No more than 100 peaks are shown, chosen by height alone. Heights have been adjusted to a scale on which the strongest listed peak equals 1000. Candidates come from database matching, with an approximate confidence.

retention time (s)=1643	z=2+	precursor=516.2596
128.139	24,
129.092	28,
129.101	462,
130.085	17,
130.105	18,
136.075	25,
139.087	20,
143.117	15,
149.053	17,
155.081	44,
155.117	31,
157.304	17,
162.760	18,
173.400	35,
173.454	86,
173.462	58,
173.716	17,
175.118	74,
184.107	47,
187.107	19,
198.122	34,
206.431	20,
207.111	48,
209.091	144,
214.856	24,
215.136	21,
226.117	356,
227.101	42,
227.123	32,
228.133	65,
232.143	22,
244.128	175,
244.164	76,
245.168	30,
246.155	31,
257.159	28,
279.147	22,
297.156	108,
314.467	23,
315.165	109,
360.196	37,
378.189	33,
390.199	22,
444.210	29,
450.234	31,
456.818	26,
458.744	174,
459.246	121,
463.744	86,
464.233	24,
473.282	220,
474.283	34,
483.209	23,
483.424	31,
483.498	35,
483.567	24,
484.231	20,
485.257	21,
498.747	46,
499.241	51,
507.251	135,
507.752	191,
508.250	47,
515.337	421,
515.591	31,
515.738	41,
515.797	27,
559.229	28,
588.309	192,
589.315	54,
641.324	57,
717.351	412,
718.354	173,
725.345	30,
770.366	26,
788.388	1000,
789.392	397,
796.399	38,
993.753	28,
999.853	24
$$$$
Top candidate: DKAEDLNAR
Certainty: secure
Lower-ranked matches: none in contention
Modifications: none; Monoisotopic mass: 1030.5043 Da; Intensity explained: 58%; Cleavages seen: 8 of 8; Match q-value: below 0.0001; Protein's organism: Enterocloster citroniae; Order not fixed by the main ion series: none
Ions assigned:
mz,ion
175.12,y1
226.12,b2-H2O
227.10,b2-NH3
227.12,b2-H2O M+1
228.13,int(LN)
244.13,b2
246.16,y2
297.16,b3-H2O
315.17,b3
360.20,y3
444.21,b4
450.23,y8-NH3^2
458.74,y8^2
459.25,y8^2 M+1
473.28,y4
474.28,y4 M+1
507.25,prec-H2O^2
559.23,b5
588.31,y5
589.32,y5 M+1
717.35,y6
718.35,y6 M+1
788.39,y7
789.39,y7 M+1

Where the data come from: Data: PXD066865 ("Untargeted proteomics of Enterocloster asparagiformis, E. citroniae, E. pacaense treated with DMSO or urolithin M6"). Sample conditions: material: cell lysate; treatment: vehicle (DMSO); time: 4 h. The sample was digested using trypsin. Mass spectrometer: Orbitrap Fusion.